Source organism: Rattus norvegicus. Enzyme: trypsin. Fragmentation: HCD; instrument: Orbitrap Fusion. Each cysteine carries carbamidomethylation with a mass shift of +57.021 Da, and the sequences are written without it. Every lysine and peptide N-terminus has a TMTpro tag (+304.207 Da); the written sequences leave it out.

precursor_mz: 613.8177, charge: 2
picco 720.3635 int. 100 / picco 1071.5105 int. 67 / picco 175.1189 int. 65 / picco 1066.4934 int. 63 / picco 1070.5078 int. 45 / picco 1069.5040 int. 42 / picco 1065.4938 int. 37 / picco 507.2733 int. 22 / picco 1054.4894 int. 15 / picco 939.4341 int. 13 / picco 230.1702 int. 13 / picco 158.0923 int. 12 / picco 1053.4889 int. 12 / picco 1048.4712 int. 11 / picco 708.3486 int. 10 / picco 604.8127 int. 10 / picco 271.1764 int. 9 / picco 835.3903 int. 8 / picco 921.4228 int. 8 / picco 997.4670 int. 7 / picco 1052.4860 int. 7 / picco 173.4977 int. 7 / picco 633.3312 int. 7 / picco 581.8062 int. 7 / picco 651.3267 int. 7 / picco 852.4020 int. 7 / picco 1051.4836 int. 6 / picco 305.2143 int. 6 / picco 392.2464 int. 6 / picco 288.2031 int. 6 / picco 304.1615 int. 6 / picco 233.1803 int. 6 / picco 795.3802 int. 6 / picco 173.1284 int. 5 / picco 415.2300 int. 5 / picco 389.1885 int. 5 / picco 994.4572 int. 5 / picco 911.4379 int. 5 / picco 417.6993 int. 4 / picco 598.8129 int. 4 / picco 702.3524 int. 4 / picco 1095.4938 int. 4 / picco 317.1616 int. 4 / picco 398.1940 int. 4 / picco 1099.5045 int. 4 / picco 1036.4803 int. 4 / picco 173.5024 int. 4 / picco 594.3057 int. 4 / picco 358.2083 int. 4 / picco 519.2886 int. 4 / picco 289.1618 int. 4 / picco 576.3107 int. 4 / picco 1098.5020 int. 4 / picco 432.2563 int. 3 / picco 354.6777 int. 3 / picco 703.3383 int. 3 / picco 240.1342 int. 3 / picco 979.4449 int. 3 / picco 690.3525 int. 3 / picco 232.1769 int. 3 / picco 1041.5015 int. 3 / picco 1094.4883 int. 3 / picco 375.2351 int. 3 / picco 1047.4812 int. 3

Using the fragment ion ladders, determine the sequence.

The precursor at m/z 613.8177, charge 2+, has a neutral mass of 1225.621 Da.

y ions read from the C-terminal end; the starting point is water plus a proton (19.018):
y1 175.1189: +156.1011 = R
y2 288.2031: +113.0842 = L/I
y3 375.2351: +87.0320 = S
y4 432.2563: +57.0212 = G
y5 519.2886: +87.0323 = S
y6 576.3107: +57.0221 = G
y7 633.3312: +57.0205 = G
y8 720.3635: +87.0323 = S
y9 835.3903: +115.0268 = D
Remainder from the last y ion to MH+: 391.24 = S with the terminal +304.21

b series, N-terminal end first, starting from the mass of a proton (1.007):
b1 392.2464: +391.2391 = S with the terminal +304.21
b2 507.2733: +115.0269 = D
b3 594.3057: +87.0324 = S
b4 651.3267: +57.0210 = G
b5 708.3486: +57.0219 = G
b6 795.3802: +87.0316 = S
b7 852.4020: +57.0218 = G
b8 939.4341: +87.0321 = S
Gap from the last b ion to MH+ - H2O: 269.18 = a gap consistent with L/I + R

SDSGGSGSLR is the matched peptide, and its calculated mass is 1225.622 Da. These steps cannot tell L from I.

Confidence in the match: 99%
Marked peaks: y1-NH3 (158.0923), y1 (175.1189), y2-NH3 (271.1764), y2 (288.2031), cleaved tag (305.2143), y3-NH3 (358.2083), y3 (375.2351), b1 (392.2464), y4-NH3 (415.2300), y4 (432.2563), b2 (507.2733), y5 (519.2886), y6 (576.3107), b3 (594.3057), parent-H2O^2+ (604.8127), y7 (633.3312), b4 (651.3267), y8-H2O (702.3524), y8-NH3 (703.3383), b5 (708.3486), y8 (720.3635), b6 (795.3802), y9 (835.3903), b7 (852.4020), a8 (911.4379), b8-H2O (921.4228), b8 (939.4341)